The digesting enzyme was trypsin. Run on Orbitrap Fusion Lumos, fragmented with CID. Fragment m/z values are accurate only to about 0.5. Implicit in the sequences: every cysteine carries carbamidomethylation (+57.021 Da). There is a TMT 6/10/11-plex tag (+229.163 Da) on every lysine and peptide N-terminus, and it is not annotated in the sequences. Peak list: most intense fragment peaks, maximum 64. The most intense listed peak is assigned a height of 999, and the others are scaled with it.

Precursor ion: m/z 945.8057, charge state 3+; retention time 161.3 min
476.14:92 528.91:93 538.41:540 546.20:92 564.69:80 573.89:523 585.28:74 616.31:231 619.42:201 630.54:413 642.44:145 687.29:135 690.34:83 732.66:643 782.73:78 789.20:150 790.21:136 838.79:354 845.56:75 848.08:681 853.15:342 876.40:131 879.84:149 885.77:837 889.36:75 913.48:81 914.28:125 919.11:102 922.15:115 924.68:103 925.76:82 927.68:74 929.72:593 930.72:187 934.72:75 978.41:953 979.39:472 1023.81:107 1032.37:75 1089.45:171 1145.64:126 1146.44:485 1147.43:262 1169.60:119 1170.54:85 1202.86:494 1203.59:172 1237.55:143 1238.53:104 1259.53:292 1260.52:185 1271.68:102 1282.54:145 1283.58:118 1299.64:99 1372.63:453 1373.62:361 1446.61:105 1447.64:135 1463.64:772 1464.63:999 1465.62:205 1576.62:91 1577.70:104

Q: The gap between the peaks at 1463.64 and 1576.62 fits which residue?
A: The interval measures 112.98 and matches leucine or isoleucine (L/I), residue mass 113.08.

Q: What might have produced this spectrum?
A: {"DTGISCDPALLPEPNHVMLNHLY": 0.99}

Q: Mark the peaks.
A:
546.20 → y4
889.36 → y7
1237.55 → y10
619.42 → y10++
1463.64 → y12
732.66 → y12++
1576.62 → y13
789.20 → y13++
845.56 → y14++
929.72 → y16++
616.31 → b4
978.41 → b7
538.41 → b8++
1146.44 → b9
573.89 → b9++
1259.53 → b10
1372.63 → b11
687.29 → b11++
1023.81 → b17++
1089.45 → b18++
1145.64 → b19++
1202.86 → b20++
885.77 → b22+++
1446.61 → y12-NH3
848.08 → b21+++ or b14++
979.39 → b7 isotope
1147.43 → b9 isotope
1238.53 → y10 isotope
1260.52 → b10 isotope
1373.62 → b11 isotope
1577.70 → y13 isotope

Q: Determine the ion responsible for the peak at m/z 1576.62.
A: The ion y13 accounts for m/z 1576.62: the last 13 residues (LPEPNHVMLNHLY), charge 1+.

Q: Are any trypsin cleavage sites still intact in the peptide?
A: No missed cleavages.

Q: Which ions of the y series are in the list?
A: y4, y7, y10, y12, y13, y14 and y16.